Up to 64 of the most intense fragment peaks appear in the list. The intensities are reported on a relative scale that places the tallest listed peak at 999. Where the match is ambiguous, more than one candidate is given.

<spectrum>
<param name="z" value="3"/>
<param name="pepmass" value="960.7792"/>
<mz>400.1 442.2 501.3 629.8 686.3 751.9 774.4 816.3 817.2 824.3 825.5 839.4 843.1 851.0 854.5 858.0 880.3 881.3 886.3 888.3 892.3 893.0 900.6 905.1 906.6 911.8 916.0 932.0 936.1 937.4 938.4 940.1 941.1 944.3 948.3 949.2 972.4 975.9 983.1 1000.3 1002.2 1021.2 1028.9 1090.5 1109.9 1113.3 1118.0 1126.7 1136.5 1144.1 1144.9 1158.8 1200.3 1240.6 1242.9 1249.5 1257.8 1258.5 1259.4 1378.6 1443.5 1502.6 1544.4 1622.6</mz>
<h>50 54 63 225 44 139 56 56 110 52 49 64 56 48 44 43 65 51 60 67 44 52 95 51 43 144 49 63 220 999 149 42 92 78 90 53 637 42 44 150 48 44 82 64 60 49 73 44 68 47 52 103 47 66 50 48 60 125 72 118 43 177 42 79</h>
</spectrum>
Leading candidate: [+229.1629]-S[+79.9663]EANLIPSQEPFPASDNSGETPQR 99%
Molecular formula: C116[13C]4H188N32[15N]O47P; Calculated mass: 2879.3178 Da; Matched intensity: 56%; Bond coverage: 11 of 23; Source protein: Acetyl-CoA carboxylase 2 (ACACB, O00763); Protein positions: 37-60; Order taken from the database: S1-L5, P7-S8, P11-F12, P13-A14, S15-D16, S18-E20, P22-R24
Fragment assignments: 400.1 [y3], 501.3 [y4], 629.8 [y12^2], 751.9 [y14^2], 774.4 [y7], 816.3 [y15^2], 824.3 [b5], 839.4 [b6-H3PO4], 880.3 [y16^2], 888.3 [y8], 937.4 [b6], 938.4 [b6 iso1], 948.3 [b16-H3PO4^2], 972.4 [y18^2], 1028.9 [y19^2], 1090.5 [y10], 1249.5 [b9], 1258.5 [y12], 1259.4 [y12 iso1], 1378.6 [b10], 1502.6 [y14], 1622.6 [b12]

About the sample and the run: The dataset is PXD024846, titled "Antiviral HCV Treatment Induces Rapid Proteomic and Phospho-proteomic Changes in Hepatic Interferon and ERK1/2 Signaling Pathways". The sample under study is from Homo sapiens. Conditions of this sample: material: liver biopsy; clinical group: chronic hepatitis C virus infection; treatment: before and after direct-acting antiviral therapy mixed in TMT plex. The spectra were recorded on Orbitrap Fusion. Fragment m/z values are accurate only to about 0.5.